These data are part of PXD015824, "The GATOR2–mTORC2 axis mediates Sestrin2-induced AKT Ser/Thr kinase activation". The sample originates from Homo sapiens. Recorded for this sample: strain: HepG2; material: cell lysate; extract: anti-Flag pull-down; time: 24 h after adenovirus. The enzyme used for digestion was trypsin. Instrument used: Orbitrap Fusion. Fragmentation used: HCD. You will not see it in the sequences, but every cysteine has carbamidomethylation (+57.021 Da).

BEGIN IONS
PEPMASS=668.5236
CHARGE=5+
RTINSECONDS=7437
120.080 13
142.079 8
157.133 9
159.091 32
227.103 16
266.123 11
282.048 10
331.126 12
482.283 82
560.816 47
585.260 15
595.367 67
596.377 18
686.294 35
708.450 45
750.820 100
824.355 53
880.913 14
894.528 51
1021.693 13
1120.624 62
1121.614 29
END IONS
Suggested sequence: HQCSYLVGSHMAEFLQTGGDPEWLLGLHR
How sure: 90%
Competing matches: -
Monoisotopic mass: 3337.5761 Da; Error: +1.7 ppm; Intensity explained: 86%; Bonds covered: 10 of 28; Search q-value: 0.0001; Protein match: Sestrin-2 (SESN2, P58004); Protein positions: 123-151
Annotated peaks:
mz,ion
120.080,imm F
159.091,imm W
227.103,int PE
266.123,b2
331.126,int TGGD
482.283,y4
560.816,y9(2+)
585.260,b10(2+)
595.367,y5
686.294,b12(2+)
708.450,y6
750.820,b13(2+)
824.355,b14(2+)
894.528,y7
1120.624,y9